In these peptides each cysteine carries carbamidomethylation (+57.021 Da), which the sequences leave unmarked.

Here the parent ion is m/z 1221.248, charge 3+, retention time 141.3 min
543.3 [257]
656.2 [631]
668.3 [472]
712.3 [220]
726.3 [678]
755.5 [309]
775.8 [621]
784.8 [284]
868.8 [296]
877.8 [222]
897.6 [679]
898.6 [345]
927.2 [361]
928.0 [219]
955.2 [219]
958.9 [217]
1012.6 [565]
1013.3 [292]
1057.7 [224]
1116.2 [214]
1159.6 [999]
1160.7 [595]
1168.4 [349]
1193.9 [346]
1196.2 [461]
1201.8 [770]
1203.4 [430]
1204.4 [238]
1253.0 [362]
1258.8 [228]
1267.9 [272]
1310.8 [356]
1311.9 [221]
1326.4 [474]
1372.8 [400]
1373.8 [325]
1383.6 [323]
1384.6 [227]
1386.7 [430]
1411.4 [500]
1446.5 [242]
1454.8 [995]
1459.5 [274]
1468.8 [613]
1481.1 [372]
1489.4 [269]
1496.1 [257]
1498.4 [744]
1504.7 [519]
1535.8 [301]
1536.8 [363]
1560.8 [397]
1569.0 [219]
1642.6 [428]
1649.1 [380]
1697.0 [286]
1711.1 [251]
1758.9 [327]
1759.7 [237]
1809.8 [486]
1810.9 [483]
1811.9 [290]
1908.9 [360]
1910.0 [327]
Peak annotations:
y6	668.3
y7 +S	755.5
y9 +AA	897.6
y10 +D	1012.6
y11 +F	1159.6
y12 +V	1258.8
y13 +N	1372.8
y14 +Y	1535.8
y16 +NC	1809.8
y17 +V	1908.9
y17 2+	955.2
b4	543.3
b11	1310.8
b13 +GT	1468.8
b14 2+ +V	784.8
b15 2+ +W	877.8
b16 2+ +V	927.2
b23 2+	1383.6
y26-H2O 2+	1459.5
b5 or b11 2+	656.2
y9 iso1	898.6
y11 iso1	1160.7
b11 iso1	1311.9
y13 iso1	1373.8
y16 iso1	1810.9
y17 iso1	1910.0
Shortlist:
* [Carbamyl]-QAHYIADRLQAGTVWVNCYNVFDAASPFGGYK (confidence 0.35)

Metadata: The sample derives from Bacillus subtilis subsp. subtilis str. 168. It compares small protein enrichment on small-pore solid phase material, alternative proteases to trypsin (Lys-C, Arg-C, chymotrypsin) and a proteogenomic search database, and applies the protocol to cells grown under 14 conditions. Enzymatic digestion was performed using trypsin. The fragments were produced by CID. Fragments were measured at unit resolution, so match them within 0.5 m/z.